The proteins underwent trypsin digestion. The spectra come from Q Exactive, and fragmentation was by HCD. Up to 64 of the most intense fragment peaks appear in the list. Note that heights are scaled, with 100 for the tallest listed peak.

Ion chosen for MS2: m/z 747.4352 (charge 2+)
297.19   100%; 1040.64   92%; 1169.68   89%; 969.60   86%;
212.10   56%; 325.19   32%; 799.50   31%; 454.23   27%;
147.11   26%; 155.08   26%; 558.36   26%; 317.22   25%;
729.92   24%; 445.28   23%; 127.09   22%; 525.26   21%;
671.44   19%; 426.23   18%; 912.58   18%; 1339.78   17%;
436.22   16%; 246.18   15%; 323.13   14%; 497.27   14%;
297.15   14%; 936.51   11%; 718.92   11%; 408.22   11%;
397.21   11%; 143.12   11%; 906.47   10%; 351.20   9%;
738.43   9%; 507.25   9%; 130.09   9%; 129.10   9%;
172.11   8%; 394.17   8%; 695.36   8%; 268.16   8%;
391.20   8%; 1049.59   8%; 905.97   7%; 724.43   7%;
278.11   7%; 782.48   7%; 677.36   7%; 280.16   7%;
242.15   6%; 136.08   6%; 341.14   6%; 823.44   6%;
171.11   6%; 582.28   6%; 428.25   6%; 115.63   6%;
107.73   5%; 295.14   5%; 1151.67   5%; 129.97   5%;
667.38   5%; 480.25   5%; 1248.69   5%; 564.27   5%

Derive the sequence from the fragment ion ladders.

The neutral mass calculated from the precursor m/z 747.4352 and charge 2+ is 1492.856 Da.

y ions, from the C-terminus, starting at water plus a proton (19.018):
y1 147.11: +128.09 = K
y2 246.18: +99.07 = V
y3 317.22: +71.04 = A
y4 445.28: +128.06 = Q
y5 558.36: +113.08 = L/I
y6 671.44: +113.08 = L/I
y7 799.50: +128.06 = Q
y8 912.58: +113.08 = L/I
y9 969.60: +57.02 = G
y10 1040.64: +71.04 = A
y11 1169.68: +129.04 = E
y13 1339.78: +170.10 = possibly A + V, or G + L/I
What remains between the final y ion and the whole peptide (MH+)? 154.08 = possibly G + P

b series read N-terminus first; origin at a proton (1.007):
b2 155.08: +154.07 = possibly G + P
b3 212.10: +57.02 = G
b4 325.19: +113.09 = L/I
b5 454.23: +129.04 = E
b6 525.26: +71.03 = A
b7 582.28: +57.02 = G
b8 695.36: +113.08 = L/I
b10 936.51: +241.15 = possibly L/I + Q
b11 1049.59: +113.08 = L/I
b13 1248.69: +199.10 = possibly A + Q
Taking water and the last b ion from MH+ leaves 227.16 = possibly K + V

These singly charged ions give only part of the sequence: (154.07 Da)GLEAGLQLLQAVK. Mass does not tell L from I, so L stands for either.

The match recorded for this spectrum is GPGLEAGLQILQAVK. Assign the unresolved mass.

The gap of 154.07 is GP, calculated 154.074.
The peptide's calculated mass is 1492.861 Da.

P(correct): 99%
Explained peaks:
- 127.09: a2
- 129.10: y1-H2O
- 130.09: y1-NH3
- 143.12: internal GL-CO
- 147.11: y1
- 155.08: b2
- 171.11: internal GL
- 212.10: b3
- 242.15: internal LQ
- 246.18: y2
- 268.16: internal PGL
- 297.19: a4
- 317.22: y3
- 325.19: b4
- 397.21: internal PGLE
- 426.23: a5
- 436.22: b5-H2O
- 445.28: y4
- 454.23: b5
- 497.27: a6
- 507.25: b6-H2O
- 525.26: b6
- 558.36: y5
- 564.27: b7-H2O
- 582.28: b7
- 667.38: a8
- 671.44: y6
- 677.36: b8-H2O
- 695.36: b8
- 718.92: y14²⁺
- 738.43: parent-H2O²⁺
- 782.48: y7-NH3
- 799.50: y7
- 912.58: y8
- 936.51: b10
- 969.60: y9
- 1040.64: y10
- 1049.59: b11
- 1151.67: y11-H2O
- 1169.68: y11
- 1248.69: b13
- 1339.78: y13